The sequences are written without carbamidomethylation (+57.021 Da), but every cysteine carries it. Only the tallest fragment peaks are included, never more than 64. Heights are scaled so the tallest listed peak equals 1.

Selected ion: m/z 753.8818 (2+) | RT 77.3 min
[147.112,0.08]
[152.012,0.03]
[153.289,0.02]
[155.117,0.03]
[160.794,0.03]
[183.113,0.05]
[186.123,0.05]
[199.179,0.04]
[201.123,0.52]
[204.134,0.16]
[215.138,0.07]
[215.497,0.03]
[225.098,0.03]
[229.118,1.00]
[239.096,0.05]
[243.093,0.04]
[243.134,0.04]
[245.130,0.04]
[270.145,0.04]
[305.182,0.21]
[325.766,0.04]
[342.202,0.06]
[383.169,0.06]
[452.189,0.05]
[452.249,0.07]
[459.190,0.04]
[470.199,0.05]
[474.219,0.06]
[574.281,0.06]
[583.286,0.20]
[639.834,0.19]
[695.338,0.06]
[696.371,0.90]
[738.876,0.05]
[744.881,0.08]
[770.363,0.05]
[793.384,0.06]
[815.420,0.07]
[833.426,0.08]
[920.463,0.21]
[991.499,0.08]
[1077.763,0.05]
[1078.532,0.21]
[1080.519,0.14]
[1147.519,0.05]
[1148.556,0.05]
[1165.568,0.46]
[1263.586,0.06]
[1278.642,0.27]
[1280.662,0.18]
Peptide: VEISSASHPFFTGK, secure
Formula: C69H103N17O21 | Precursor mass error: -1.6 ppm | Intensity explained: 81% | Cleavages seen: 11 of 13 | From protein: Large ribosomal subunit protein bL31B (rpmE2, Q6MRL0) | Location: 48-61 | Order taken from the database: V1-E2, P9-F10
Peaks accounted for: {"y1": 147.112, "y2-H2O": 186.123, "a2": 201.123, "y2": 204.134, "internal EI-CO": 215.138, "internal SH": 225.098, "b2": 229.118, "internal EI": 243.134, "internal PF": 245.130, "y3": 305.182, "b3": 342.202, "internal SASH": 383.169, "y4": 452.249, "y11-H2O 2+": 574.281, "y11 2+": 583.286, "y12 2+": 639.834, "y13-H2O 2+": 695.338, "y6": 696.371, "p-H2O 2+": 744.881, "b8-H2O": 793.384, "y7-H2O": 815.420, "y7": 833.426, "y8": 920.463, "y9": 991.499, "y10": 1078.532, "y11": 1165.568, "y12": 1278.642}

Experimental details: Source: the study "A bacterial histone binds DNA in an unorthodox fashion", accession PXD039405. Sample details: organism: Bdellovibrio bacteriovorus; material: cells; extract: whole cell extract; method: Q Exactive, HCD, 120 min gradient. Peptides were generated by digestion with trypsin. How were the ions fragmented? By HCD.